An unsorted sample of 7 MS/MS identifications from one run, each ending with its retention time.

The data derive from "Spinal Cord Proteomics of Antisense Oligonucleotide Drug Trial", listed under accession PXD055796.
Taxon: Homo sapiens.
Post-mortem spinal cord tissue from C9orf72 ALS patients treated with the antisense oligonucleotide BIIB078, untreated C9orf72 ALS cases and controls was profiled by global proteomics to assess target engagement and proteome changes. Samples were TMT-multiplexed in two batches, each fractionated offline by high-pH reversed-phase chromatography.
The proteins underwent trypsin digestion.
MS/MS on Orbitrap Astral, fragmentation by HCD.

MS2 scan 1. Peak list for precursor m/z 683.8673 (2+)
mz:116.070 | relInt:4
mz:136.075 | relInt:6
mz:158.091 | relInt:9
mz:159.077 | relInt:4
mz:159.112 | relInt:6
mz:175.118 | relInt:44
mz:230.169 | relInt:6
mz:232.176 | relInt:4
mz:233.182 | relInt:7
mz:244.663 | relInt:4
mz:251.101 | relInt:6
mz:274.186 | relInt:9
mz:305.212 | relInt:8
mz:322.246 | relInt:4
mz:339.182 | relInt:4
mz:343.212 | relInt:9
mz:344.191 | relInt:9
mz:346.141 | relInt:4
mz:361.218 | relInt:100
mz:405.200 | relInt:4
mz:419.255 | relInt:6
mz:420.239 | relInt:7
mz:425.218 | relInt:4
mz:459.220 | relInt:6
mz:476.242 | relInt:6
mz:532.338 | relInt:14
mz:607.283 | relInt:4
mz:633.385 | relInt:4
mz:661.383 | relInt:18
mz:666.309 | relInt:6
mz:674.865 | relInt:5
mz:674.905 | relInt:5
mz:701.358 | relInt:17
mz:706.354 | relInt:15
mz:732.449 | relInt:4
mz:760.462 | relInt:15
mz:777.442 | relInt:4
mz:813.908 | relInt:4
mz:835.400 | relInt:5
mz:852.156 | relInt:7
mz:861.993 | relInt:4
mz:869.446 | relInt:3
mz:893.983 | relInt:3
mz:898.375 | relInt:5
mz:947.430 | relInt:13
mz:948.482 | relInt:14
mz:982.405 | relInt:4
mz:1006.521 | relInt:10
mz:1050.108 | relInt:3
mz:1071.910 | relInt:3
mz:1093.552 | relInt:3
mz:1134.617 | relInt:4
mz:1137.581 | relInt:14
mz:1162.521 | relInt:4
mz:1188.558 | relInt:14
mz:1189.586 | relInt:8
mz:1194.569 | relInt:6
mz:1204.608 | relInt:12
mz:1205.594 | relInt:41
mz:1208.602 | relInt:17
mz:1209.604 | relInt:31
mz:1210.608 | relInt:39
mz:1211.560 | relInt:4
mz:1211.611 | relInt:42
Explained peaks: 175.118 (y1 +R), 274.186 (y2 +V), 361.218 (y3 +S), 476.242 (y4 +D), 607.283 (y5 +M), 706.354 (y6 +V), 835.400 (y7 +E), 948.482 (y8 +L), 419.255 (b1 +[+304.2071]-N), 532.338 (b2 +L), 661.383 (b3 +E), 760.462 (b4 +V), 1006.521 (b6 +MD), 1093.552 (b7 +S), 158.091 (y1-NH3), 343.212 (y3-H2O), 344.191 (y3-NH3), 459.220 (y4-NH3), 633.385 (a3), 674.865 (parent-H2O^2), 346.141 (int. VMD), 305.212 (whole tag)
Leading candidate: [+304.2071]-NLEVMDSVR 0.99
Elution time: 5.4 minutes

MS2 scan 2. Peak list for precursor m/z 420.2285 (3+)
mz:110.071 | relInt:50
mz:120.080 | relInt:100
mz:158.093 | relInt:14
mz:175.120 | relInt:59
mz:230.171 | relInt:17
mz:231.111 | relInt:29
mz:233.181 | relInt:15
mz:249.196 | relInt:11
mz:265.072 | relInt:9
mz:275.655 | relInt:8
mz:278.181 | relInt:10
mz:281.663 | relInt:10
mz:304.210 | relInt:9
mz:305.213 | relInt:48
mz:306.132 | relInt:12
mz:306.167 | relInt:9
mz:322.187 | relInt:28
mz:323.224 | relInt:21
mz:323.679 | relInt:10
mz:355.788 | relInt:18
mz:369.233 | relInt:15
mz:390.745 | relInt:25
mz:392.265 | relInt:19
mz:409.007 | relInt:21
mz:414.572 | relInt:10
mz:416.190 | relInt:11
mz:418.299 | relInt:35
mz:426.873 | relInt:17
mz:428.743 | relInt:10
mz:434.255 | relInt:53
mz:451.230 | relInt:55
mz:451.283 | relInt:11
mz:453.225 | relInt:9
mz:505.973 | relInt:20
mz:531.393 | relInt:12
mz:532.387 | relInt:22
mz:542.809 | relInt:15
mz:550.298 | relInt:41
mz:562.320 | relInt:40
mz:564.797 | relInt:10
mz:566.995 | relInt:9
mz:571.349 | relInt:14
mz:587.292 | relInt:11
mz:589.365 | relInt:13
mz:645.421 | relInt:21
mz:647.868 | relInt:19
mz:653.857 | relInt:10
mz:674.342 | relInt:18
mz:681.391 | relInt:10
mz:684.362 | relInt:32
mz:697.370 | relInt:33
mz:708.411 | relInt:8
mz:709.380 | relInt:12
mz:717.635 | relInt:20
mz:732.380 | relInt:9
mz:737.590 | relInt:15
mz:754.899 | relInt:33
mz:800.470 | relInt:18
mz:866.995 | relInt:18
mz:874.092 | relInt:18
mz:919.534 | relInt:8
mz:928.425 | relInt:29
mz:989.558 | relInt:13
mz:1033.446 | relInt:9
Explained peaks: 175.120 (y1 +R), 322.187 (y2 +F), 451.230 (y3 +E), 550.298 (y4 +V), 275.655 (y4^2), 697.370 (y5 +F), 434.255 (b1 +[+304.2071]-E), 562.320 (b2 +Q), 709.380 (b3 +F), 158.093 (y1-NH3), 681.391 (a3), 120.080 (Imm-F), 305.213 (whole tag)
Leading candidate: [+304.2071]-EQFVEFR 0.99
Elution time: 5.5 minutes

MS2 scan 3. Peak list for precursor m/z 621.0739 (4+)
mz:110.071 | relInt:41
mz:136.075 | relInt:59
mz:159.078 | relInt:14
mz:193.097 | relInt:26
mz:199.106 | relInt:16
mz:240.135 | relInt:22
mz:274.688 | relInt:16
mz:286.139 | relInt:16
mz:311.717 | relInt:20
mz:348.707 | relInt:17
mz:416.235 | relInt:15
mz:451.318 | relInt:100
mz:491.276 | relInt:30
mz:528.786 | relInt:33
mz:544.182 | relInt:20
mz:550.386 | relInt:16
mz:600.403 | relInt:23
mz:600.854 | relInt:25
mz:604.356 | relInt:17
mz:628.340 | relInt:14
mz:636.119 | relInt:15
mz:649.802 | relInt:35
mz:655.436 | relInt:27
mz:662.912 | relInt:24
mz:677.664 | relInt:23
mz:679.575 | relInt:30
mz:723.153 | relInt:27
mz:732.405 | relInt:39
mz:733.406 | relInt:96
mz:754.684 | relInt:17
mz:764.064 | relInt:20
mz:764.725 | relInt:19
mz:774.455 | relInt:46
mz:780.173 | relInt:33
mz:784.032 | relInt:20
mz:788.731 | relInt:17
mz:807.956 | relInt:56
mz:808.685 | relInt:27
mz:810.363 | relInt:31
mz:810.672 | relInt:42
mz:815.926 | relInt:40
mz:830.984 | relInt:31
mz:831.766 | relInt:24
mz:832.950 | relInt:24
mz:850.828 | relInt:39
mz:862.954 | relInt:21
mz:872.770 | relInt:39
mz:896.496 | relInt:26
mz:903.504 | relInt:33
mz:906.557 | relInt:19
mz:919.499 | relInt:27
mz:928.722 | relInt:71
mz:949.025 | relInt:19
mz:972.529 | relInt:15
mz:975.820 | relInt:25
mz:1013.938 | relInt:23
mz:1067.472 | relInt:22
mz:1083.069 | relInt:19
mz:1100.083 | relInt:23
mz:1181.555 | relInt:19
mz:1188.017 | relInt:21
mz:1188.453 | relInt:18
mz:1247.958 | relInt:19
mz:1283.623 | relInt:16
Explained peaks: 451.318 (y1 +K[+304.2071]), 550.386 (y2 +V), 906.557 (y6), 628.340 (y9^2 +GYE), 491.276 (b2 +[+304.2071]-AD), 604.356 (b3 +I), 733.406 (b4 +E), 903.504 (b6 +VA), 1283.623 (b9 +C[+57.0215]YG), 286.139 (int. GID), 544.182 (int. C[+57.0215]YGY), 136.075 (Imm-Y)
Leading candidate: [+304.2071]-ADIEVAC[+57.0215]YGYEGIDAVK[+304.2071] 0.99
Elution time: 10.8 minutes

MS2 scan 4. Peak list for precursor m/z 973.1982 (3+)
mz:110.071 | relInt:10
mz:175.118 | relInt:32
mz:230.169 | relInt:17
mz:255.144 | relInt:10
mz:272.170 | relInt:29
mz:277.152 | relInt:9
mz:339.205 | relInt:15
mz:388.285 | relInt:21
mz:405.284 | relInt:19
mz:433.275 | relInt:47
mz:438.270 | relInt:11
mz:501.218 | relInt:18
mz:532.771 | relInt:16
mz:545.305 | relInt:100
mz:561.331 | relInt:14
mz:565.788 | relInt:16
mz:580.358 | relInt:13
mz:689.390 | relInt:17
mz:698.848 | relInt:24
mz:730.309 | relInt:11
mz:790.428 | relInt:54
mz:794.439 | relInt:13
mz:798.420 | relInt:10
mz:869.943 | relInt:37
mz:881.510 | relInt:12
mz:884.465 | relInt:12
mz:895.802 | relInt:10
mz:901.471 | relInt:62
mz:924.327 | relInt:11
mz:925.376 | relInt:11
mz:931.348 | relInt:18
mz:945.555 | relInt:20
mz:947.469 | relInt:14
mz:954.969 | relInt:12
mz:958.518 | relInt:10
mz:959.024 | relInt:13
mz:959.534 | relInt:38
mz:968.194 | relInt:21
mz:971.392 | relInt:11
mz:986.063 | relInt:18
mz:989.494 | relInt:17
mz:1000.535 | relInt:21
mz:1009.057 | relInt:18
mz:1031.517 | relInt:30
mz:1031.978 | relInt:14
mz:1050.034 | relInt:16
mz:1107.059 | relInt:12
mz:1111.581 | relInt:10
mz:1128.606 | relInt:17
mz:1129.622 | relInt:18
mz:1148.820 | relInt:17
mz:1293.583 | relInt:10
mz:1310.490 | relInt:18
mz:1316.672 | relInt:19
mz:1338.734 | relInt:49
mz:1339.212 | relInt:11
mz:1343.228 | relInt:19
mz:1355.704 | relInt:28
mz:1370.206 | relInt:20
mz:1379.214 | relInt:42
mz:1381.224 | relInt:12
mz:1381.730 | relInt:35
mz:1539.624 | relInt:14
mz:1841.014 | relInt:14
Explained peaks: 175.118 (y1 +R), 272.170 (y2 +P), 545.305 (y5 +SSV), 901.471 (y9), 1000.535 (y10 +V), 1128.606 (y11 +Q), 1338.734 (y13 +PL), 986.063 (y16^2 +AEK[+304.2071]), 433.275 (b1 +[+304.2071]-Q), 561.331 (b2 +Q), 689.390 (b3 +Q), 947.469 (b5 +EE), 790.428 (b8^2 +AEK[+304.2071]), 959.534 (b11^2 +PLQ), 1009.057 (b12^2 +V), 1129.622 (b15^2 +AAV), 255.144 (y2-NH3), 1111.581 (y11-NH3), 405.284 (a1), 438.270 (int. PLQV)
Leading candidate: [+304.2071]-QQQEEAEK[+304.2071]PLQVAAVDSSVPR 0.99
Elution time: 6.1 minutes

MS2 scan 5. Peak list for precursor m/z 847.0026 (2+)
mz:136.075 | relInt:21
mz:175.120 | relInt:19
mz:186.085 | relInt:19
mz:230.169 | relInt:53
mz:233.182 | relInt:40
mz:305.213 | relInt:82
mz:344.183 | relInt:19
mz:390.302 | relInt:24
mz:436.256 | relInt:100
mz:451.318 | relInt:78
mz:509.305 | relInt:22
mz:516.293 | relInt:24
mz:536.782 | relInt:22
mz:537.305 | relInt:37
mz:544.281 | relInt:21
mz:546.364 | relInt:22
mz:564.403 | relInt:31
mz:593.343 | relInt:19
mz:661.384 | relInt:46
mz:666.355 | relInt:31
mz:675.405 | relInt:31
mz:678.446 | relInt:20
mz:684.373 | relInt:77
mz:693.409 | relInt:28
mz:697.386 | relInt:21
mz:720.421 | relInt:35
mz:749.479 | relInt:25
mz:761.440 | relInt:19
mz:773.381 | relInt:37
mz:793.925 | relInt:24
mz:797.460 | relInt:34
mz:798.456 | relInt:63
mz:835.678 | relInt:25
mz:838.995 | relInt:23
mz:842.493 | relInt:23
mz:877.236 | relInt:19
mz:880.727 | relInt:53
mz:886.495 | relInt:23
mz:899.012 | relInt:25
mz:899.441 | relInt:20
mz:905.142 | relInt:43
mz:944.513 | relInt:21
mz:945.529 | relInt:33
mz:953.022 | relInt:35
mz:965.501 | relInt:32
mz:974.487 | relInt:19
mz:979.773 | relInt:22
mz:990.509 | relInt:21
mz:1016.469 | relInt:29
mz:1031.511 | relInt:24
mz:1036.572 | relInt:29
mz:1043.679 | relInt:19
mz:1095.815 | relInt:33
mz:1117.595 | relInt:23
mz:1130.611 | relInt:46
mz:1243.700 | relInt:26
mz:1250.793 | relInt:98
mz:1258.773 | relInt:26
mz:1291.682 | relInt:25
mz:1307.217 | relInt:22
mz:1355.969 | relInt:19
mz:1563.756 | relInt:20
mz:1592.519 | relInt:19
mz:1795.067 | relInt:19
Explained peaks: 451.318 (y1 +K[+304.2071]), 564.403 (y2 +L), 678.446 (y3 +N), 749.479 (y4 +A), 436.256 (b1 +[+304.2071]-M), 537.305 (b2 +T), 684.373 (b3 +F), 797.460 (b4 +L), 944.513 (b5 +F), 666.355 (b3-H2O), 509.305 (a2), 305.213 (whole tag)
Leading candidate: [+304.2071]-MTFLFANLK[+304.2071] 0.99
Elution time: 14.1 minutes

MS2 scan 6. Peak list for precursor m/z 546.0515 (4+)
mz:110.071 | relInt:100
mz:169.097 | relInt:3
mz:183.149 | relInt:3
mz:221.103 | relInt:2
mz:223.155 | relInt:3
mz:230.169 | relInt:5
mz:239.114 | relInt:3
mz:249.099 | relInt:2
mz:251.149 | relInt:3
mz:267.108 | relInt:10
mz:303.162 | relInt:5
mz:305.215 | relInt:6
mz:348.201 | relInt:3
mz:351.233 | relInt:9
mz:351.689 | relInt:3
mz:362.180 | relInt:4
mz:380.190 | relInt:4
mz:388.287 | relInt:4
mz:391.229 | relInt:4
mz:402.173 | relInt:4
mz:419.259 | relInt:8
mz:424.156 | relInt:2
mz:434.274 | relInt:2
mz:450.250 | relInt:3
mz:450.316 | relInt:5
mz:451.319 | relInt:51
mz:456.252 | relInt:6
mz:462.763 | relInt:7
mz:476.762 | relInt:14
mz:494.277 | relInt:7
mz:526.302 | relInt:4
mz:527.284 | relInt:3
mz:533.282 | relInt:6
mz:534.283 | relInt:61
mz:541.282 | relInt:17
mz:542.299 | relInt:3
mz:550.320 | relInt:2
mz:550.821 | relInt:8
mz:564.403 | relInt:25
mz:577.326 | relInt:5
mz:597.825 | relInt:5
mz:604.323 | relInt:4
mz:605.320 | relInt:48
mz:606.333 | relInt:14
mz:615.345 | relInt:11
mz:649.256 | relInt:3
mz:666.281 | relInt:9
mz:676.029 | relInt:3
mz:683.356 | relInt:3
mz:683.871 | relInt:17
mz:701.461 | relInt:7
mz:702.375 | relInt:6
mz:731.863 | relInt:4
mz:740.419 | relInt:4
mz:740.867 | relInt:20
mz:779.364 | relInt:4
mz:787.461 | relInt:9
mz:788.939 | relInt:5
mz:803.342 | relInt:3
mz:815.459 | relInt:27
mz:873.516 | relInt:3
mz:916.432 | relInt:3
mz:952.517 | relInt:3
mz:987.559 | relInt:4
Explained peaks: 451.319 (y1 +K[+304.2071]), 564.403 (y2 +L), 701.461 (y3 +H), 351.233 (y3^2), 873.516 (y5 +GD), 987.559 (y6 +N), 494.277 (y6^2), 550.821 (y7^2 +I), 615.345 (y8^2 +E), 683.871 (y9^2 +H), 456.252 (y9^3), 740.419 (y10^2 +L), 788.939 (y11^2 +P), 526.302 (y11^3), 419.259 (b1 +[+304.2071]-N), 534.283 (b2 +D), 605.320 (b3 +A), 702.375 (b4 +P), 815.459 (b5 +L), 952.517 (b6 +H), 476.762 (b6^2), 541.282 (b7^2 +E), 597.825 (b8^2 +I), 683.356 (b10^2 +NG), 740.867 (b11^2 +D), 606.333 (y8-H2O^2), 731.863 (b11-H2O^2), 577.326 (a3), 787.461 (a5), 169.097 (int. AP), 223.155 (int. LH-CO), 239.114 (int. HE-CO), 249.099 (int. HE-H2O), 251.149 (int. LH), 267.108 (int. HE), 348.201 (int. PLH), 362.180 (int. LHE-H2O), 380.190 (int. LHE), 424.156 (int. NGDH), 110.071 (Imm-H), 305.215 (whole tag)
Leading candidate: [+304.2071]-NDAPLHEINGDHLK[+304.2071] 0.99
Elution time: 3.6 minutes

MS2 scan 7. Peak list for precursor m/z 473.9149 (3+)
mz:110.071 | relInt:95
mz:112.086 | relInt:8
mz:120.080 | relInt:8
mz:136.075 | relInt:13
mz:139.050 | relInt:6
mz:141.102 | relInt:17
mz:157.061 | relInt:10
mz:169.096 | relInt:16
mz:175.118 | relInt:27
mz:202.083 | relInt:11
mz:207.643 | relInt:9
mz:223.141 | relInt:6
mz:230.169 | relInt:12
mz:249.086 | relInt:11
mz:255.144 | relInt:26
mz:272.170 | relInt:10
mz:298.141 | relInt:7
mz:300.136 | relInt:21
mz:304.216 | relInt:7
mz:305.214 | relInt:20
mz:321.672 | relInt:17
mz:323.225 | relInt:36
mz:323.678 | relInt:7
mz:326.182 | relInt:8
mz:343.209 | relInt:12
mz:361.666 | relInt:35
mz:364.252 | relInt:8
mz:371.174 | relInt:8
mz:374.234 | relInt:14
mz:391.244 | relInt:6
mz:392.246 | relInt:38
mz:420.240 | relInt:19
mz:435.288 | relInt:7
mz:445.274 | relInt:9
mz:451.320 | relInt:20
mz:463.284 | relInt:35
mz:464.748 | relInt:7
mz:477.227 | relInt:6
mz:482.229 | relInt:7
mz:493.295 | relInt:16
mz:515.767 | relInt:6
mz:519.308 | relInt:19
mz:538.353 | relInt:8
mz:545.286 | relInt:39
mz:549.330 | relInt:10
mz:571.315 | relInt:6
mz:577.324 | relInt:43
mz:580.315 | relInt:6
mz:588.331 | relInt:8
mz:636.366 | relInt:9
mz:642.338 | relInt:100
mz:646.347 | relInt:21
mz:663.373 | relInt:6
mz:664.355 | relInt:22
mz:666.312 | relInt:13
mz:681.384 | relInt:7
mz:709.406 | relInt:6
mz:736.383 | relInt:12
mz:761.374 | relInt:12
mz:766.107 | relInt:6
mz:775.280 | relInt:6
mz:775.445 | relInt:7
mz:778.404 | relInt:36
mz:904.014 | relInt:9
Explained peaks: 175.118 (y1 +R), 272.170 (y2 +P), 343.209 (y3 +A), 545.286 (y5 +AM), 642.338 (y6 +P), 321.672 (y6^2), 392.246 (b1 +[+304.2071]-S), 463.284 (b2 +A), 577.324 (b3 +N), 664.355 (b4 +S), 778.404 (b5 +N), 255.144 (y2-NH3), 326.182 (y3-NH3), 445.274 (b2-H2O), 646.347 (b4-H2O), 761.374 (b5-NH3), 364.252 (a1), 435.288 (a2), 549.330 (a3), 636.366 (a4), 141.102 (int. PA-CO), 169.096 (int. PA), 202.083 (int. NS), 300.136 (int. PAM), 371.174 (int. PAMA), 112.086 (Imm-R-NH3), 305.214 (whole tag)
Leading candidate: [+304.2071]-SANSNPAMAPR 0.99
Elution time: 1.7 minutes